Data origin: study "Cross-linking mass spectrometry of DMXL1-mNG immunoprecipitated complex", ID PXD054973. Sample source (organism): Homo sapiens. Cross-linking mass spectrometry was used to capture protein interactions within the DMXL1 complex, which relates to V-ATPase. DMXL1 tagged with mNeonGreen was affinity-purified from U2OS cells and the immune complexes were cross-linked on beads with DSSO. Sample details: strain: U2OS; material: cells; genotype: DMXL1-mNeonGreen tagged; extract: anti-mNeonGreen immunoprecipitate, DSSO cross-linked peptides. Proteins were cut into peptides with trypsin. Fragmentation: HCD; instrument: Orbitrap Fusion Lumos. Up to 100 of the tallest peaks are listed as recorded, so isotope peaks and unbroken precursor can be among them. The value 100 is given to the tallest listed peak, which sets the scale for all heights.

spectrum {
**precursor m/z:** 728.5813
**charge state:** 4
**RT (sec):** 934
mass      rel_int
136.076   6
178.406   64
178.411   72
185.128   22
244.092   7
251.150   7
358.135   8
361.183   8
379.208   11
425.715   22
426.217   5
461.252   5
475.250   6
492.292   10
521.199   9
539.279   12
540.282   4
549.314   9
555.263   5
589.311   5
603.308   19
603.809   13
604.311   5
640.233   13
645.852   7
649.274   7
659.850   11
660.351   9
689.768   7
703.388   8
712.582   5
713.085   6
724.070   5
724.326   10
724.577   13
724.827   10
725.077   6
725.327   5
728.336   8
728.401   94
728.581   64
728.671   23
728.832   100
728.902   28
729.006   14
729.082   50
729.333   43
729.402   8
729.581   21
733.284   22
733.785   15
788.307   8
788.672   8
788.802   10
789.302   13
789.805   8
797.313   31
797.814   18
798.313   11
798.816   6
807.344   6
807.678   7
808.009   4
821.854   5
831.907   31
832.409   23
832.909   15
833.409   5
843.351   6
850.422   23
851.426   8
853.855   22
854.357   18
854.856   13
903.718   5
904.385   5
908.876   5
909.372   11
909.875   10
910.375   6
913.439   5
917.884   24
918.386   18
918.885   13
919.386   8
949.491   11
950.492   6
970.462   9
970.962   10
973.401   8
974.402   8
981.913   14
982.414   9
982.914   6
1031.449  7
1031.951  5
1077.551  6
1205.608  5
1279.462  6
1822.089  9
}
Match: IHQIGPGM[Oxidation]VQQIQSVC[Carbamidomethyl]M[Oxidation]EC[Carbamidomethyl]QGHGER [99%]
Calculated monoisotopic mass: 2910.2993 Da
Precursor error: -1.1 ppm
Share of listed intensity explained: 63%
Bonds covered: 17 of 24
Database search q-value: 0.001
Protein match: DnaJ homolog subfamily A member 1 (DNAJA1, P31689)
Position in protein: 162-186
Organism: Homo sapiens
Precursor neutral mass: 2910.296 Da
Residues the ladder does not order: I1-H2, P6-G7, C16-M17, C19-Q20, G21-H22, G23-R25
Assignments:
m/z 251.150: b2
m/z 361.183: y3
m/z 379.208: b3
m/z 425.715: b8^2+
m/z 426.217: b8^2+ iso1
m/z 475.250: b9^2+
m/z 492.292: b4
m/z 539.279: b10^2+
m/z 549.314: b5
m/z 555.263: y5
m/z 603.308: b11^2+
m/z 603.809: b11^2+ iso1
m/z 604.311: b11^2+ iso2
m/z 640.233: y10^2+
m/z 659.850: b12^2+
m/z 660.351: b12^2+ iso1
m/z 689.768: y11^2+
m/z 703.388: b7
m/z 712.582: precursor-CH4SO^4+
m/z 724.326: precursor-NH3^4+
m/z 724.577: precursor-NH3^4+ iso1
m/z 724.827: precursor-NH3^4+ iso2
m/z 725.077: precursor-NH3^4+ iso3
m/z 728.581: precursor^4+
m/z 728.832: precursor^4+ iso1
m/z 729.082: precursor^4+ iso2
m/z 729.333: precursor^4+ iso3
m/z 733.284: y12^2+
m/z 733.785: y12^2+ iso1
m/z 788.307: y13-H2O^2+
m/z 788.802: y13-NH3^2+
m/z 789.302: y13-NH3^2+ iso1
m/z 789.805: y13-NH3^2+ iso2
m/z 797.313: y13^2+
m/z 797.814: y13^2+ iso1
m/z 798.313: y13^2+ iso2
m/z 798.816: y13^2+ iso3
m/z 807.344: y21^3+
m/z 807.678: y21^3+ iso1
m/z 808.009: y21^3+ iso2
m/z 821.854: y14-CH4SO^2+
m/z 843.351: y7
m/z 850.422: b8
m/z 851.426: b8 iso1
m/z 853.855: y14^2+
m/z 854.357: y14^2+ iso1
m/z 854.856: y14^2+ iso2
m/z 908.876: y15-H2O^2+
m/z 909.372: y15-NH3^2+
m/z 909.875: y15-NH3^2+ iso1
m/z 910.375: y15-NH3^2+ iso2
m/z 917.884: y15^2+
m/z 918.386: y15^2+ iso1
m/z 918.885: y15^2+ iso2
m/z 919.386: y15^2+ iso3
m/z 949.491: b9
m/z 950.492: b9 iso1
m/z 970.462: b17^2+
m/z 970.962: b17^2+ iso1
m/z 973.401: y16-NH3^2+
m/z 981.913: y16^2+
m/z 982.414: y16^2+ iso1
m/z 982.914: y16^2+ iso2
m/z 1031.449: y17^2+
m/z 1031.951: y17^2+ iso1
m/z 1077.551: b10
m/z 1205.608: b11
m/z 1279.462: y10